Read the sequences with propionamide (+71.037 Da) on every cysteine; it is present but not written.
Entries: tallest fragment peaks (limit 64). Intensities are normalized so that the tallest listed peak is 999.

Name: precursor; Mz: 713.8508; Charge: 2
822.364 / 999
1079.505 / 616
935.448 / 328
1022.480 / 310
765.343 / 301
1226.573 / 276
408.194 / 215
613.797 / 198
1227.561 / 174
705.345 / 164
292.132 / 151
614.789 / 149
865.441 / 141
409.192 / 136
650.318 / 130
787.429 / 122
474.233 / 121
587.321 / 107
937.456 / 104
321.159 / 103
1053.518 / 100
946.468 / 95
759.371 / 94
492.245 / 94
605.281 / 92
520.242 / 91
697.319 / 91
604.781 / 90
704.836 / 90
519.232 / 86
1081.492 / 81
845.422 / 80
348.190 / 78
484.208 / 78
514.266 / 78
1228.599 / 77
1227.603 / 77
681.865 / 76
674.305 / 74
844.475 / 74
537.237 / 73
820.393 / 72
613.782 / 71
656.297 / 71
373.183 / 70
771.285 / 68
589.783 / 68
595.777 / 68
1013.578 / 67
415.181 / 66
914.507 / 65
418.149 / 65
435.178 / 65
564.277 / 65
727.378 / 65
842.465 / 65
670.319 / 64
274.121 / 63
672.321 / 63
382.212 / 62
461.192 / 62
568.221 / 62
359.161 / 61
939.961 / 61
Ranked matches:
- SLFGSIGDIESCK (confident)
PTMs: only the fixed ones; Calculated mass: 1425.6810 Da; Error: +4.2 ppm; Matched intensity: 59%; Bonds covered: 10 of 12; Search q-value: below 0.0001; Protein's organism: Homo sapiens; Neutral mass: 1425.687 Da; Residues whose order the peaks leave open: S1-L2, C12-K13
What each peak is:
822.364 / 999 (y7)
1079.505 / 616 (y10)
935.448 / 328 (y8)
1022.480 / 310 (y9)
765.343 / 301 (y6)
1226.573 / 276 (y11)
408.194 / 215 (y3)
613.797 / 198 (y11 2+)
1227.561 / 174 (n/a)
705.345 / 164 (p-NH3 2+)
292.132 / 151 (int FGS)
614.789 / 149 (n/a)
865.441 / 141 (n/a)
409.192 / 136 (n/a)
650.318 / 130 (y5)
787.429 / 122 (n/a)
474.233 / 121 (b5-H2O)
587.321 / 107 (b6-H2O)
937.456 / 104 (n/a)
321.159 / 103 (y2)
1053.518 / 100 (n/a)
946.468 / 95 (n/a)
759.371 / 94 (b8-H2O)
492.245 / 94 (b5)
605.281 / 92 (y11-NH3 2+)
520.242 / 91 (n/a)
697.319 / 91 (n/a)
604.781 / 90 (y11-H2O 2+)
704.836 / 90 (p-H2O 2+)
519.232 / 86 (y4-H2O)
1081.492 / 81 (n/a)
845.422 / 80 (n/a)
348.190 / 78 (b3)
484.208 / 78 (n/a)
514.266 / 78 (n/a)
1228.599 / 77 (n/a)
1227.603 / 77 (n/a)
681.865 / 76 (n/a)
674.305 / 74 (n/a)
844.475 / 74 (n/a)
537.237 / 73 (y4)
820.393 / 72 (n/a)
613.782 / 71 (n/a)
656.297 / 71 (n/a)
373.183 / 70 (n/a)
771.285 / 68 (n/a)
589.783 / 68 (n/a)
595.777 / 68 (n/a)
1013.578 / 67 (n/a)
415.181 / 66 (int GDIE)
914.507 / 65 (n/a)
418.149 / 65 (n/a)
435.178 / 65 (n/a)
564.277 / 65 (n/a)
727.378 / 65 (n/a)
842.465 / 65 (n/a)
670.319 / 64 (n/a)
274.121 / 63 (n/a)
672.321 / 63 (n/a)
382.212 / 62 (n/a)
461.192 / 62 (n/a)
568.221 / 62 (n/a)
359.161 / 61 (n/a)
939.961 / 61 (n/a)

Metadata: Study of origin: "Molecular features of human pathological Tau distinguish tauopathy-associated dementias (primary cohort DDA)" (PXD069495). Biological source: Homo sapiens. The peptides result from digestion with trypsin. Mass spectrometer used: timsTOF Pro.